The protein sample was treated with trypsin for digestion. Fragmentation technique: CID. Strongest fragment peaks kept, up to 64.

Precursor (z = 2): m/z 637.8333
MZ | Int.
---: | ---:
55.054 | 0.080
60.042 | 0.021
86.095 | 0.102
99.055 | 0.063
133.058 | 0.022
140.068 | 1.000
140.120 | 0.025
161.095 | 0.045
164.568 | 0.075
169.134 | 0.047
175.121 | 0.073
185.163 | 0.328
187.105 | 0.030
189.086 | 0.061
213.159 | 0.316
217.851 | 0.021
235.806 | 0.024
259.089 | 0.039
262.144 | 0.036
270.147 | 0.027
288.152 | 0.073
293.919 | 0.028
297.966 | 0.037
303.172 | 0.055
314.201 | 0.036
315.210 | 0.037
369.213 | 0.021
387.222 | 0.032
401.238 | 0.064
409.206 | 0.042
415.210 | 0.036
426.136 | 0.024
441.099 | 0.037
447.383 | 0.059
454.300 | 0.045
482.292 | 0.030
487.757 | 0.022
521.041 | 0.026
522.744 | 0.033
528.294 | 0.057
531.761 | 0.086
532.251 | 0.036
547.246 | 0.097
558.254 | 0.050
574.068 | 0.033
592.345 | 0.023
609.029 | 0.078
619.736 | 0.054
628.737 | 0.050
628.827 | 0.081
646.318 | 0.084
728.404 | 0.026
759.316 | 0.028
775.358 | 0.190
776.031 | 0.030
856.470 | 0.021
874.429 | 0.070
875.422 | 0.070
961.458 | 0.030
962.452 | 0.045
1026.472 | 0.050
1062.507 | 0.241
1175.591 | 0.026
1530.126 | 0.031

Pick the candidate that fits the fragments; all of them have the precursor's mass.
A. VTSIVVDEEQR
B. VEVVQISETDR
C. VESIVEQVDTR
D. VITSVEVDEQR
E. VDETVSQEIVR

D, sequence VITSVEVDEQR. Totals of matched b and y ions: 7 for A, 2 for B, 3 for C, 13 for D and 2 for E.

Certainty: almost certain
Ions assigned:
m/z 175.121: y1
m/z 303.172: y2
m/z 547.246: y4
m/z 646.318: y5
m/z 775.358: y6
m/z 874.429: y7
m/z 961.458: y8
m/z 1062.507: y9
m/z 531.761: y9 2+
m/z 1175.591: y10
m/z 213.159: b2
m/z 314.201: b3
m/z 401.238: b4
m/z 522.744: y9-H2O 2+
m/z 482.292: b5-H2O
m/z 185.163: a2
m/z 628.827: p-H2O 2+
m/z 189.086: TS internal
m/z 86.095: imm. L/I